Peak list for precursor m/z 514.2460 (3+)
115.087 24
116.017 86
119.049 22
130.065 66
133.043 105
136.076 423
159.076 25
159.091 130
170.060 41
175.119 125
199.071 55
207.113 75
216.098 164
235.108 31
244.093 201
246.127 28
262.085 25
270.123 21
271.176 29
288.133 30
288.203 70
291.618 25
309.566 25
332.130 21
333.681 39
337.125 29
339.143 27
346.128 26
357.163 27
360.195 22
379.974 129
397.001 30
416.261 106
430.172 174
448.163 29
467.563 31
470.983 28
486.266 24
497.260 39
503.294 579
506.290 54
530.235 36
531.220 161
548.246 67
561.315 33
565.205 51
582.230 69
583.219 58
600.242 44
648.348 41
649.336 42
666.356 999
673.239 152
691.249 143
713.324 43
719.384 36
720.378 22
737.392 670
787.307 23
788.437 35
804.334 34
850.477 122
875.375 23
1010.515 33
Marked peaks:
- y1+, 175.12
- y2+, 288.20
- y3+, 416.26
- y4+, 503.29
- y5+, 666.36
- y5++, 333.68
- y6+, 737.39
- y7+, 850.48
- y8+, 1010.52
- b2+, 244.09
- b3+, 430.17
- b4+, 531.22
- b5+, 691.25
- b6+, 804.33
- b7+, 875.38
- y2-NH3+, 271.18
- y4-NH3+, 486.27
- y5-H2O+, 648.35
- y5-NH3+, 649.34
- y6-H2O+, 719.38
- y6-H2O++, 360.20
- b5-H2O+, 673.24
- a2+, 216.10
- internal AY-CO, 207.11
- internal AY, 235.11
- internal TC(+57.02), 262.09
- internal WT-H2O, 270.12
- internal WT, 288.13
- internal WTC(+57.02), 448.16
- imm(C(cam)), 133.04
- imm(Y), 136.08
- imm(W), 159.09
Potential peptides:
- (+57.02)-GEWTC(+57.02)IAYSQLR - 70%
Measured neutral mass: 1539.716 Da

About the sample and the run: The sample material stems from Homo sapiens. Proteins were digested with trypsin. Note that fragmentation was by HCD.